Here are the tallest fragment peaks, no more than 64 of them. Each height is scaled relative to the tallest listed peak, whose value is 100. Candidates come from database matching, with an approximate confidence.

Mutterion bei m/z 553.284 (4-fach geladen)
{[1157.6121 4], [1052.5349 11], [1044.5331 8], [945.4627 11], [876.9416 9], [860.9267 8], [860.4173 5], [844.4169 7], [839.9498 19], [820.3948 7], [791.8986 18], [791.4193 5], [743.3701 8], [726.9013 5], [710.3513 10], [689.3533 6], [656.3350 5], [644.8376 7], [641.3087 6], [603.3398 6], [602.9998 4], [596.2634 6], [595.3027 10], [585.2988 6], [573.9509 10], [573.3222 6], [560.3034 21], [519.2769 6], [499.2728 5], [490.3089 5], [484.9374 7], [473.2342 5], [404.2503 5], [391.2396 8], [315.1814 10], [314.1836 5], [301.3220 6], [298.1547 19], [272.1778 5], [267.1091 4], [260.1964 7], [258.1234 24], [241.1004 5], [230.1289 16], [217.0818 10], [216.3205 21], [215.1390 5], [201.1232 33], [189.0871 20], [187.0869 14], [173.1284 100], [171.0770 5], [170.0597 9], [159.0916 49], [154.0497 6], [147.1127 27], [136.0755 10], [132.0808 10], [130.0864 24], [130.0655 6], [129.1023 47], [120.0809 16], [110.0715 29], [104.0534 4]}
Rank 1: SLAWLDEHTLVTTSHDASVK [very strong, 99%]
Modifications: none; Elemental formula: C97H152N26O33; Monoisotopic mass: 2209.1015 Da; Matched intensity: 57%; Bond coverage: 12 of 19; Measured neutral mass: 2209.107 Da
Annotation: {"y1": 147.1127, "y4": 404.2503, "y5": 519.2769, "y6": 656.3350, "y7": 743.3701, "y8": 844.4169, "y9": 945.4627, "y9^2": 473.2342, "y10": 1044.5331, "y11": 1157.6121, "y15^2": 820.3948, "y16^2": 876.9416, "b2": 201.1232, "y1-18": 129.1023, "y1-17": 130.0864, "y13-18^2": 689.3533, "a2": 173.1284, "internal-TS-18": 171.0770, "internal-TS": 189.0871, "internal-TL": 215.1390, "internal-AW-28": 230.1289, "internal-AW": 258.1234, "internal-EH": 267.1091, "H immonium": 110.0715, "W immonium": 159.0916}

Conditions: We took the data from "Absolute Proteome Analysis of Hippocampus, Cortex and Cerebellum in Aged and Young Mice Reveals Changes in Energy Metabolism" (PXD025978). Source species: Mus musculus. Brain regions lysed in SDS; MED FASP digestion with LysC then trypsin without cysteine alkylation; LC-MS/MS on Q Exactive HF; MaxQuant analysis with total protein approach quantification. Sample conditions: strain: C57BL/10J; extract: SDS lysate, MED FASP LysC and trypsin digest. enzyme=trypsin. Tandem mass spectra were obtained on Q Exactive HF by means of HCD fragmentation.